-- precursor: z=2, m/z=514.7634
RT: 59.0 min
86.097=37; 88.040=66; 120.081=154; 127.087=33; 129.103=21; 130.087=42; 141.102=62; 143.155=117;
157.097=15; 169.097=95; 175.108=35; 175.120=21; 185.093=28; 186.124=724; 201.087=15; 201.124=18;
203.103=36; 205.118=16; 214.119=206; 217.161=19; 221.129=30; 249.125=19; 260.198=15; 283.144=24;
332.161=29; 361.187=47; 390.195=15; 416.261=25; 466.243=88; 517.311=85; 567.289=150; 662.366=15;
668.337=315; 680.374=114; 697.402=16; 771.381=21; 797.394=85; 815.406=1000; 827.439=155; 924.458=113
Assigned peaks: y1 at 175.120, y4 at 466.243, y5 at 567.289, y6 at 668.337, y7 at 815.406, b2 at 214.119, b3 at 361.187, y7-H2O at 797.394, a2 at 186.124, int(TT-CO) at 175.108, int(TT-H2O) at 185.093, int(TT) at 203.103, int(FT-CO) at 221.129, int(FT) at 249.125, imm F at 120.081
Putative IDs:
1. NVFTTGFSR, 99%
Modifications: none; Theoretical neutral mass: 1027.5087 Da; Share of listed intensity explained: 71%; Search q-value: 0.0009; Protein match: Coronin-1C (CORO1C, Q9ULV4); Location: 231-239; Observed mass: 1027.512 Da

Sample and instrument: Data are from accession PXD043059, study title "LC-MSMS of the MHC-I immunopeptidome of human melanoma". The sample is from Homo sapiens. The sample: extract: MHC class I immunoprecipitated peptides. These peptides were analyzed without prior protease digestion. Spectra were acquired on orbitrap.